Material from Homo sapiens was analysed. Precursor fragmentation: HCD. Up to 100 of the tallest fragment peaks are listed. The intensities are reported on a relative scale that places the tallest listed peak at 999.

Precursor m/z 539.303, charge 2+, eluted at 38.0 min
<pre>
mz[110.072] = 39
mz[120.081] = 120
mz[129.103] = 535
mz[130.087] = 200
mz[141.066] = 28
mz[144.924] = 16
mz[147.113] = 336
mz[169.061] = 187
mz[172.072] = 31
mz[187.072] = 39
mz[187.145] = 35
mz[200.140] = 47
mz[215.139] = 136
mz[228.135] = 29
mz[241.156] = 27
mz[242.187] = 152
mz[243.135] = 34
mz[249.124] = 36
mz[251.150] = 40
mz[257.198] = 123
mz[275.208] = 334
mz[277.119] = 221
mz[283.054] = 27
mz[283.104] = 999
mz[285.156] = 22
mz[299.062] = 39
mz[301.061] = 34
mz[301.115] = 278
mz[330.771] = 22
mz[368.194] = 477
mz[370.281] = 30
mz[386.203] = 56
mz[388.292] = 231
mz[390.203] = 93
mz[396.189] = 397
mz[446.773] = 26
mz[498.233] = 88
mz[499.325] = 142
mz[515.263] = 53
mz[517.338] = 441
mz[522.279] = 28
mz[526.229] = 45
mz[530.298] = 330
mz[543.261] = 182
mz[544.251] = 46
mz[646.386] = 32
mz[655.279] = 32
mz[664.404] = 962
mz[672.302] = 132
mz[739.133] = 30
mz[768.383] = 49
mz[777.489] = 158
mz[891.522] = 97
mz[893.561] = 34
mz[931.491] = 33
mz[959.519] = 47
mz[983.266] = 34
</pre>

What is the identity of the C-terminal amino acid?
That is lysine (K).

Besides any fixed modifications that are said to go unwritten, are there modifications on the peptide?
Modifications to report: none.

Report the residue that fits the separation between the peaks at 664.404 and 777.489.
The two peaks differ by 113.085; this matches leucine or isoleucine (L/I), residue mass 113.084.

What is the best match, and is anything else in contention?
{"EGNLFEIKK": "high"}

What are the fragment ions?
283.104 (b3-18), 664.404 (y5), 129.103 (y1-18), 517.338 (y4), 396.189 (b4-18), 147.113 (y1), 275.208 (y2), 530.298 (precursor-18^2), 301.115 (b3), 388.292 (y3), 277.119 (internal-FE), 130.087 (y1-17), 169.061 (b2-18), 543.261 (b5-18), 777.489 (y6), 242.187 (internal-IK), 499.325 (y4-18), 215.139 (internal-EI-28), 672.302 (b6-18), 257.198 (y2-18), 120.081 (immonium F), 390.203 (internal-LFE), 200.140 (internal-NL-28), 187.072 (b2), 249.124 (internal-FE-28), 243.135 (internal-EI), 931.491 (b8), 172.072 (internal-GN), 370.281 (y3-18), 228.135 (internal-NL), 285.156 (internal-GNL)